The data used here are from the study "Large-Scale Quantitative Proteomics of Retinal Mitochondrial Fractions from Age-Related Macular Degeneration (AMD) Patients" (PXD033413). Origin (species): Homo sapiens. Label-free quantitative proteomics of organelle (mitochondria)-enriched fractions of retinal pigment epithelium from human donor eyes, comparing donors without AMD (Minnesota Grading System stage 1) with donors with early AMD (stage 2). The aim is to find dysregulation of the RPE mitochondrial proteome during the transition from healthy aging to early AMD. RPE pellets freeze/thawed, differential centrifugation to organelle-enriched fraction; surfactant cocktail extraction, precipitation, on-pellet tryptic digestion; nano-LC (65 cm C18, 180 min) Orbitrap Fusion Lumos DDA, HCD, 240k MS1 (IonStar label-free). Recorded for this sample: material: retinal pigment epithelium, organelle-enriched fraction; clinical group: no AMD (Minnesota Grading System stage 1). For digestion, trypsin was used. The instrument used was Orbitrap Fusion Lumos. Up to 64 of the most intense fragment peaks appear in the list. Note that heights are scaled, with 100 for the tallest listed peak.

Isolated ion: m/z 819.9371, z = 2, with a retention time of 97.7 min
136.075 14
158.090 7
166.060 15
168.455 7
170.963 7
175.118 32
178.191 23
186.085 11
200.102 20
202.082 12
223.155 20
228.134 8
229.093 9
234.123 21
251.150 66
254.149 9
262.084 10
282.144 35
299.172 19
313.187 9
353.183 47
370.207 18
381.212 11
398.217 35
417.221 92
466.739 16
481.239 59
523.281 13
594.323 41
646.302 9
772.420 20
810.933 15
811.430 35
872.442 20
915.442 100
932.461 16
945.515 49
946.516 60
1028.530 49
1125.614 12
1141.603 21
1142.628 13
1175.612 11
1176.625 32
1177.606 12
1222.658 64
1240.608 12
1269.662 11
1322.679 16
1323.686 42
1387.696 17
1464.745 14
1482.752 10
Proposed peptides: {"(pyro)-QAVAQILPFRDQNR": "99%"}
PTMs: cyclisation to pyroglutamate on the N-terminus
Calculated monoisotopic mass: 1637.8638 Da
Matched intensity: 55%
Protein: GDH/6PGL endoplasmic bifunctional protein (H6PD, O95479)
Stretches of unproven order: Q1-V3, P8-D11, Q12-N13
Ion assignments:
  915.442 y7-NH3
  417.221 y3
  1222.658 b11
  481.239 b5
  1028.530 y8-NH3
  353.183 b4
  594.323 b6
  282.144 b3
  811.430 precursor-NH3²⁺
  175.118 y1
  1141.603 y9-NH3
  200.102 internal AQ
  299.172 internal VAQ
  370.207 internal AVAQ
  932.461 y7
  466.739 y7²⁺
  810.933 precursor-H2O²⁺
  1464.745 b13
  523.281 y8²⁺
  1269.662 y10-NH3
  254.149 a3
  313.187 internal AQI
  158.090 y1-NH3